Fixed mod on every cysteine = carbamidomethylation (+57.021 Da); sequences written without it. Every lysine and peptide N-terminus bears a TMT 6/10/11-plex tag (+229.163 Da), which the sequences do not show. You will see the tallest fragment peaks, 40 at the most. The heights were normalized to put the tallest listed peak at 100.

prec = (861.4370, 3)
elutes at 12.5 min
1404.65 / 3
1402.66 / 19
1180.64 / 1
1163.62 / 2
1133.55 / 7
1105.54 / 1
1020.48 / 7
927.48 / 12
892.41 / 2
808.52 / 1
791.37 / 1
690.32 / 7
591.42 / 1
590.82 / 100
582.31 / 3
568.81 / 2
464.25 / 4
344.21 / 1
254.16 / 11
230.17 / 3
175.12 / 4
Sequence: NSSGDTTQLPGDPRPPSTAPTTR
Probability: 90%
Chemical formula: C104[13C]4H177N32[15N]O40; Mass error: -1.7 ppm; Protein: Sorbosone dehydrogenase family protein (D0Y83_04835, A0A5P6NBX1)
Interpreted peaks:
1404.65 / 3 "unassigned"
1402.66 / 19 "b12"
1180.64 / 1 "y11"
1163.62 / 2 "y11-NH3"
1133.55 / 7 "b9"
1105.54 / 1 "unassigned"
1020.48 / 7 "b8"
927.48 / 12 "y9"
892.41 / 2 "b7"
808.52 / 1 "unassigned"
791.37 / 1 "b6"
690.32 / 7 "b5"
591.42 / 1 "unassigned"
590.82 / 100 "y11^2"
582.31 / 3 "y11-NH3^2"
568.81 / 2 "unassigned"
464.25 / 4 "y9^2"
344.21 / 1 "b1"
254.16 / 11 "int PR"
230.17 / 3 "tag ion"
175.12 / 4 "y1"

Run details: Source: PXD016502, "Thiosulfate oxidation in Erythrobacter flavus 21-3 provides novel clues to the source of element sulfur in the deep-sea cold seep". organism=Qipengyuania flava. The digestion used trypsin. Run on Q Exactive Plus, fragmented with HCD.